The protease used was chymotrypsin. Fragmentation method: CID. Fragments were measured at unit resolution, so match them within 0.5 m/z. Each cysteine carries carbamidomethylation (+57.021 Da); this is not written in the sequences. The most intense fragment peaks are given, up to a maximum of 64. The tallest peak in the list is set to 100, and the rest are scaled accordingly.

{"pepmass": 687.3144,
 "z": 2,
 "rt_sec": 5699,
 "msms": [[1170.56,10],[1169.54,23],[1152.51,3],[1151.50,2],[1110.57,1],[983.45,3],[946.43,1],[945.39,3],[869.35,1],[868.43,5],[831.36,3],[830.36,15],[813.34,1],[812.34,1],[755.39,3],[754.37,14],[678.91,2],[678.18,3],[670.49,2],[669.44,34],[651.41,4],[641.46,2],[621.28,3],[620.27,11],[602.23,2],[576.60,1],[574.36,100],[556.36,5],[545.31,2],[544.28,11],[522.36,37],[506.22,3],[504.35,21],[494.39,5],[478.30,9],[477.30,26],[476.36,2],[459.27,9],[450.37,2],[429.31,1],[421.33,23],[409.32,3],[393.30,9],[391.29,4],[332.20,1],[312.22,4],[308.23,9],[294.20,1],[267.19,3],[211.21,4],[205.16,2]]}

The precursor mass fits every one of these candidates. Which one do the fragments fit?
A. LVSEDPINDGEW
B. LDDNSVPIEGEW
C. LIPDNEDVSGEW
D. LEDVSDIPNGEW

Final answer: A, LVSEDPINDGEW. A count of matched b and y ions gives 13 for A, 5 for B, 5 for C and 8 for D.

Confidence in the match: 0.99
Marked peaks:
mz,ion
1169.54,b_11
830.36,y_7
754.37,b_7
544.28,b_5
620.27,y_5
1170.56,b_11 iso1
868.43,b_8
391.29,y_3
831.36,y_7 iso1
945.39,y_8
755.39,b_7 iso1
983.45,b_9
1152.51,b_11-NH3
506.22,y_4
621.28,y_5 iso1
205.16,y_1
545.31,b_5 iso1
1151.50,b_11-H2O
869.35,b_8 iso1
812.34,y_7-H2O
946.43,y_8 iso1